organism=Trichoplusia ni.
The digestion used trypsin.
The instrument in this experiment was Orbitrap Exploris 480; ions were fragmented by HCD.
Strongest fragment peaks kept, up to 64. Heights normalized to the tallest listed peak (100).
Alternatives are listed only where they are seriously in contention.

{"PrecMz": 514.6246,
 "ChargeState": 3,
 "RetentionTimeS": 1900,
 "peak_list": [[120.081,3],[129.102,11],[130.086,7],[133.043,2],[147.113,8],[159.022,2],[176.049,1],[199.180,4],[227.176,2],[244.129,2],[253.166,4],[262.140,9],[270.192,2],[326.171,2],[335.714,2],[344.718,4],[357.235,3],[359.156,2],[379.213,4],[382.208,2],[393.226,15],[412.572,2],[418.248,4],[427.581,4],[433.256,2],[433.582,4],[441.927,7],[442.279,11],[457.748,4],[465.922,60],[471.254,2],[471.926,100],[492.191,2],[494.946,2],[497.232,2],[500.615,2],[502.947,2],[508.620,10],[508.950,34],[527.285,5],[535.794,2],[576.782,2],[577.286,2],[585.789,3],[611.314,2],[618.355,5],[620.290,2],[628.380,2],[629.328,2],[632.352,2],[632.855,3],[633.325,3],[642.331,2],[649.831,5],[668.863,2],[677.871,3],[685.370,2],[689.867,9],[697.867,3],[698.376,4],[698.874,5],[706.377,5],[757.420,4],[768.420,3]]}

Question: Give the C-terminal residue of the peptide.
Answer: Lysine, i.e. K.

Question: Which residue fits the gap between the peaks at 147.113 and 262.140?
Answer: It works out to 115.027, which fits aspartate (D) (residue mass 115.027).

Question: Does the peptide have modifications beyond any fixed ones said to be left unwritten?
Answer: Modifications to report: none.

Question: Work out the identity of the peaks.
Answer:
| m/z | ion |
|---|---|
| 147.11 | y1 |
| 262.14 | y2 |
| 628.38 | y5 |
| 757.42 | y6 |
| 379.21 | y6²⁺ |
| 227.18 | b2 |
| 335.71 | b5²⁺ |
| 393.23 | b6²⁺ |
| 457.75 | b7²⁺ |
| 535.79 | b8²⁺ |
| 698.38 | b11²⁺ |
| 129.10 | y1-H2O |
| 130.09 | y1-NH3 |
| 244.13 | y2-H2O |
| 649.83 | y10-NH3²⁺ |
| 706.38 | y11-NH3²⁺ |
| 768.42 | b6-NH3 |
| 527.29 | b8-NH3²⁺ |
| 632.35 | b10-NH3²⁺ |
| 689.87 | b11-NH3²⁺ |
| 199.18 | a2 |
| 508.62 | precursor-H2O³⁺ |
| 508.95 | precursor-NH3³⁺ |
| 326.17 | internal PID |
| 632.86 | b10-NH3²⁺ 13C |
| 698.87 | b11²⁺ 13C |

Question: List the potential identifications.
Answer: LLMRRDERPIDK - high, 99%

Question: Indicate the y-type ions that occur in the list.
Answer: y1, y2, y5 and y6.

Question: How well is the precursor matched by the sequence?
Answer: The mass error is +0.8 ppm, as the calculated m/z is 514.6242.

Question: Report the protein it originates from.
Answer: Venom dipeptidyl peptidase 4 (LOC113501552, A0A7E5WD01), residues 758 to 769.